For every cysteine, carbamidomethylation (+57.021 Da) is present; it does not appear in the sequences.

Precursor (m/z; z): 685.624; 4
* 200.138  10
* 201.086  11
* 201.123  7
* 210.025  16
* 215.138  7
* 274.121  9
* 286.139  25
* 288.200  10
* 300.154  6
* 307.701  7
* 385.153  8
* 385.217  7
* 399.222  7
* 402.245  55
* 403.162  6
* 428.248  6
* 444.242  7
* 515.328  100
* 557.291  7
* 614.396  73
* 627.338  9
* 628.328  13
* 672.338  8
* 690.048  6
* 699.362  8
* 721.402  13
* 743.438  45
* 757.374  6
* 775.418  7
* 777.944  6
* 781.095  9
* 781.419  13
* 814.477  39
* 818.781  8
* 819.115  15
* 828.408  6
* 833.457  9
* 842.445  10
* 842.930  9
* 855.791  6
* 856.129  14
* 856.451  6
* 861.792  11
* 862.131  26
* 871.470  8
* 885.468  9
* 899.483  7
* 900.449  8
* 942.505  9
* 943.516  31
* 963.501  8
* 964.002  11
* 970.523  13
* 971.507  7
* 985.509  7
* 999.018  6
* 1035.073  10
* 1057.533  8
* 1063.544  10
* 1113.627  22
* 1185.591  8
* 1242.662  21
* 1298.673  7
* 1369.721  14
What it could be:
1. GVELCLKAADQLAKEGIEAEVINLR (almost certain, 99%)
Monoisotopic mass: 2738.4637 Da | Share of listed intensity explained: 82% | Cleavages seen: 22 of 24 | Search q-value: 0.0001
Marked peaks: KA internal at 200.14, EA internal at 201.09, LC internal at 274.12, b3 at 286.14, y2 at 288.20, EGI internal at 300.15, y5^2+ at 307.70, ELC-18 internal at 385.15, y3-17 at 385.22, b4 at 399.22, y3 at 402.25, ELC internal at 403.16, KEGI internal at 428.25, y4 at 515.33, y5 at 614.40, b6 at 672.34, y19^3+ at 690.05, y13^2+ at 721.40, y6 at 743.44, y14^2+ at 777.94, y21^3+ at 781.10, y7 at 814.48, y22^3+ at 818.78, y22^3+ isotope at 819.12, y15-17^2+ at 833.46, b16^2+ at 842.45, b24^3+ at 855.79, b24^3+ isotope at 856.13, y23^3+ at 861.79, y23^3+ isotope at 862.13, b8 at 871.47, y16^2+ at 899.48, b9 at 942.51, y8 at 943.52, b18^2+ at 963.50, b18^2+ isotope at 964.00, y18^2+ at 970.52, b19^2+ at 999.02, b10 at 1057.53, b20^2+ at 1063.54, y10 at 1113.63, b11 at 1185.59, y11 at 1242.66, b12 at 1298.67, b13 at 1369.72

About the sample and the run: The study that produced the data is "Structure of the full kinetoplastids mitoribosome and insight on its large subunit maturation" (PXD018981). Species in the dataset: Leishmania tarentolae and Trypanosoma cruzi cruzi. Digestion of the proteins employed trypsin. Measurements were performed with Q Exactive as the instrument.